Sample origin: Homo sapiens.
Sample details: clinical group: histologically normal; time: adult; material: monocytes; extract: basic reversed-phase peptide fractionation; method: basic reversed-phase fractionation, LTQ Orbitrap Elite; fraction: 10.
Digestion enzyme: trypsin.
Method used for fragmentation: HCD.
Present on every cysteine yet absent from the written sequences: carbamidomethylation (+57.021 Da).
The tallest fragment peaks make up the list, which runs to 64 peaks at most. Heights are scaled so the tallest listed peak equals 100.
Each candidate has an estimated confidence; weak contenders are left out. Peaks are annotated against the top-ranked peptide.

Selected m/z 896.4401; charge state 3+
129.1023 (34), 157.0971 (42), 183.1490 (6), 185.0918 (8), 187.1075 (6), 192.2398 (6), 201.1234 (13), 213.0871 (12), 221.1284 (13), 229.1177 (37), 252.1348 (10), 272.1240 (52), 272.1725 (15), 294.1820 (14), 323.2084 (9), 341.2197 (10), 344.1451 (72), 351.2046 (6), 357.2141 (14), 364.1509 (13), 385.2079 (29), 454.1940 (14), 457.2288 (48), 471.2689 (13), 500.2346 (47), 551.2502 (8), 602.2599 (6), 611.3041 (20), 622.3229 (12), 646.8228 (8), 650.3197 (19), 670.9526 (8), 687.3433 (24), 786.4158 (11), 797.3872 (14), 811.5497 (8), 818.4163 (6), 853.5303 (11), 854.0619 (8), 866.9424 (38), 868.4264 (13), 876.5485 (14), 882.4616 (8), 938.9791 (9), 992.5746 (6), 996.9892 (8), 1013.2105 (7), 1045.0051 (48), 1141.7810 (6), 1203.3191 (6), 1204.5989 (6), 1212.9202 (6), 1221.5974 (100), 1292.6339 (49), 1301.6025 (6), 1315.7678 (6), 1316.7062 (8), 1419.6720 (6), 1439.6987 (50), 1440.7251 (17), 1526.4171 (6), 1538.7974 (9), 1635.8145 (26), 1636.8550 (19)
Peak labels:
* 272.1725 = y2
* 471.2689 = y4
* 687.3433 = y6
* 786.4158 = y7
* 1221.5974 = y11
* 611.3041 = y11²⁺
* 1292.6339 = y12
* 646.8228 = y12²⁺
* 1439.6987 = y13
* 1635.8145 = y15
* 818.4163 = y15²⁺
* 866.9424 = y16²⁺
* 938.9791 = y18²⁺
* 1045.0051 = y20²⁺
* 157.0971 = b1
* 272.1240 = b2
* 385.2079 = b3
* 500.2346 = b4
* 129.1023 = a1
* 357.2141 = a3
* 185.0918 = int(PS)
* 187.1075 = int(VS)
* 201.1234 = int(DL-CO)
* 213.0871 = int(PD)
* 229.1177 = int(DL)
* 252.1348 = int(GPP)
* 294.1820 = int(PPV)
* 344.1451 = int(DLD)
* 351.2046 = int(GPPV)
* 454.1940 = int(PDSGP)
* 551.2502 = int(PDSGPP)
Interpretation: (carb)-LDLDVPDSGPPVFAPSNHVSEAQPR
Posterior probability: 99%
Monoisotopic mass: 2686.2987 Da
Error: -0.1 ppm
From protein: Pleckstrin homology domain-containing family O member 2 (PLEKHO2, Q8TD55)
Protein positions: 173-197
Neutral mass: 2686.298 Da